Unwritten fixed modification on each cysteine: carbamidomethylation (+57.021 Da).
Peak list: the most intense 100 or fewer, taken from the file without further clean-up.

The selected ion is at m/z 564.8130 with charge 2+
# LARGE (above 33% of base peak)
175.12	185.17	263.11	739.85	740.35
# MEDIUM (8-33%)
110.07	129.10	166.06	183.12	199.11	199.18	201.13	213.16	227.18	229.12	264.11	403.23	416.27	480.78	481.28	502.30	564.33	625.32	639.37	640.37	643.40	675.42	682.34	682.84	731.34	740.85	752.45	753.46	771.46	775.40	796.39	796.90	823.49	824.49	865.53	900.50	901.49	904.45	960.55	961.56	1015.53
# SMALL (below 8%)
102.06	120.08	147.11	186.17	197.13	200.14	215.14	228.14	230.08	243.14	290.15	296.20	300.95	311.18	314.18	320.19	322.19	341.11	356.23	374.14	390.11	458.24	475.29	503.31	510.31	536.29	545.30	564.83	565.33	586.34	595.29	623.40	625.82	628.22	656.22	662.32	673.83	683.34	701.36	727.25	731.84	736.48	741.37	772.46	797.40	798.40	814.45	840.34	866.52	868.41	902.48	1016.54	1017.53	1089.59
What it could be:
  IDEGANLGAIR | strong, 90%
Modified residues: none; Formula: C47H81N15O17; Calculated monoisotopic mass: 1127.5935 Da; Share of listed intensity explained: 13%; Bond coverage: 6 of 10; Order not fixed by the main ion series: G4-A5, N6-L7, G8-I10
Annotated peaks:
| m/z | ion |
|---|---|
| 102.06 | E immonium |
| 175.12 | y1 |
| 201.13 | a2 |
| 229.12 | b2 |
| 416.27 | y4 |
| 643.40 | y6 |
| 771.46 | y8 |
| 772.46 | y8 iso1 |
| 900.50 | y9 |
| 1015.53 | y10 |
| 1016.54 | y10 iso1 |
Probably mixed in: VLDNCEHALHVLDR, charge 3, m/z 564.29; its peaks: b2 213.16, y2 290.15, y3 403.23, y4 502.30, y5 639.37, y6 752.45, y7 823.49, y8 960.55, y9 1089.59

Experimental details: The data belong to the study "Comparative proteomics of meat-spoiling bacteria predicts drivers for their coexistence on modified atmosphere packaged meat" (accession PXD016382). Sample details: material: bacterial cells; medium: meat simulation medium; time: exponential growth phase. Digested with trypsin. Fragmentation: HCD; instrument: Q Exactive HF-X.